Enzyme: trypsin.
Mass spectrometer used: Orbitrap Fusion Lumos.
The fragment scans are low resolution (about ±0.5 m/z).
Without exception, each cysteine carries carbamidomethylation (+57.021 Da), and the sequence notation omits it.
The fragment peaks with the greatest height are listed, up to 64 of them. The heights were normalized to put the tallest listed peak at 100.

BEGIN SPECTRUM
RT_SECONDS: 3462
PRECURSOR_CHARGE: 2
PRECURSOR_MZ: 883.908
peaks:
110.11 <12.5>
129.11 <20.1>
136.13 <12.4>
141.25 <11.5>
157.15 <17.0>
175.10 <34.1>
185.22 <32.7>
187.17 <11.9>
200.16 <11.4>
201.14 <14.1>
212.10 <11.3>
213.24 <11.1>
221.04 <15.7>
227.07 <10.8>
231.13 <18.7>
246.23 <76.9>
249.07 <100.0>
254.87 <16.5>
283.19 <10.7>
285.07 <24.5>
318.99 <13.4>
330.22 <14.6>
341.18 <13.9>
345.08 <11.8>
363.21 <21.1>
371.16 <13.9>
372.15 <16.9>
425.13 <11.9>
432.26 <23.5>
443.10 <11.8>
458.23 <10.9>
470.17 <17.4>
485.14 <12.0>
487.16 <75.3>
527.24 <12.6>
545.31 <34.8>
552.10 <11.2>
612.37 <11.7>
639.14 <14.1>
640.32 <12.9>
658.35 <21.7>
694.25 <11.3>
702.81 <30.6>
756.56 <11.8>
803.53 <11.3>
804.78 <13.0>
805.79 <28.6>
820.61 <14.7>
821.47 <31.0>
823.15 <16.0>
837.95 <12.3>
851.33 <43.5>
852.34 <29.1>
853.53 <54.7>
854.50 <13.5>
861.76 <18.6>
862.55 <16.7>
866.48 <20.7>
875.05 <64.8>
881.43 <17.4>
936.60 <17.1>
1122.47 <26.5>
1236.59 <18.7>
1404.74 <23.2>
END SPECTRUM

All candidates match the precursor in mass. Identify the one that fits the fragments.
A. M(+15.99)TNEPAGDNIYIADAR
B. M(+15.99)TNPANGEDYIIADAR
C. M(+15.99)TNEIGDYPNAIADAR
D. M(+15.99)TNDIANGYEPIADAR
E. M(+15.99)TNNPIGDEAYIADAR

Candidate B: M(+15.99)TNPANGEDYIIADAR. The b and y ions that match come to 9 for A, 13 for B, 8 for C, 8 for D and 8 for E.

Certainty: 99%
Labelled peaks:
b2	249.07
y2	246.23
prec-H2O++	875.05
y5	545.31
y1	175.10
y7	821.47
y13++	702.81
y10	1122.47
y4	432.26
y13	1404.74
y6	658.35
b3	363.21
b2-H2O	231.13
y11	1236.59
y8	936.60
y1-H2O	157.15
a2	221.04
imm. Y	136.13
b4-NH3	443.10
b3-H2O	345.08